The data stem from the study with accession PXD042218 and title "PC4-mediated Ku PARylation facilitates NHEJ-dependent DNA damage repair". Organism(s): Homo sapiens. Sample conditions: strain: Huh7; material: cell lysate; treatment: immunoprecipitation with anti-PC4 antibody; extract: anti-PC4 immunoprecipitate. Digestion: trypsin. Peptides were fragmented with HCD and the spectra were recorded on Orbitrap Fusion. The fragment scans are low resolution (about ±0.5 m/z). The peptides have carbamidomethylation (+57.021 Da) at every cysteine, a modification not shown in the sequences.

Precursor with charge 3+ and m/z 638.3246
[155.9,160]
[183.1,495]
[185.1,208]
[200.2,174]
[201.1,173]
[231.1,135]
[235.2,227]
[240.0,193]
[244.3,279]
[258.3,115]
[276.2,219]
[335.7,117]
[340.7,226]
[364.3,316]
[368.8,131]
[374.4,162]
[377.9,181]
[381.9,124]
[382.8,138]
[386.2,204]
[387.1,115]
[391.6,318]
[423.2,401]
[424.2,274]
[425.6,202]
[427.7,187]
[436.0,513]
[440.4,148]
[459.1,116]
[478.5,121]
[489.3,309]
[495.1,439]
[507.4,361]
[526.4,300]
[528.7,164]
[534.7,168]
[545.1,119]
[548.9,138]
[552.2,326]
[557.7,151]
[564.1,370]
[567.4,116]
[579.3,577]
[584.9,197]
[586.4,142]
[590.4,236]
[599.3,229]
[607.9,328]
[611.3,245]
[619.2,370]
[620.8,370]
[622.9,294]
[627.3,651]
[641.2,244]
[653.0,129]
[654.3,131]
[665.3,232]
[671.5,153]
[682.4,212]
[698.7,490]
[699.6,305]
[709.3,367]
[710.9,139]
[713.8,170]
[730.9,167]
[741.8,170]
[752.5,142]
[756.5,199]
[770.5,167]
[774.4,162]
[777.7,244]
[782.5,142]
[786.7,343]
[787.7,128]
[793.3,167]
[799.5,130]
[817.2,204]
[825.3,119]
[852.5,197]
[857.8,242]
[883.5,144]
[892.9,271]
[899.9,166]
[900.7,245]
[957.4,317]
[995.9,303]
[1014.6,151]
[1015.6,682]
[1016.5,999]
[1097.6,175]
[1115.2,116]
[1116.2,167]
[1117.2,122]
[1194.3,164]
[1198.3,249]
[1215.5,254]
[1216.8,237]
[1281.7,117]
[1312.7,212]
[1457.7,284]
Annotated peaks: 200.2 is b2, 258.3 is y2-H2O, 276.2 is y2, 391.6 is b8-H2O^2+, 423.2 is y3, 507.4 is b10^2+, 552.2 is y4, 607.9 is b12^2+, 698.7 is b7, 786.7 is y6, 787.7 is y6 isotope, 799.5 is b8, 857.8 is y15^2+, 900.7 is y7, 1015.6 is y8, 1457.7 is y12
Possible identities:
1. KAAGKELTVDNSFEFEK (99%)
PTMs: none; Calculated mass: 1911.9578 Da; Precursor mass error: -3.0 ppm; Matched intensity: 20%; Cleavages seen: 11 of 16; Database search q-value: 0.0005; Protein match: Probable ribosome biogenesis protein RLP24 (RSL24D1, Q9UHA3); Position in protein: 57-73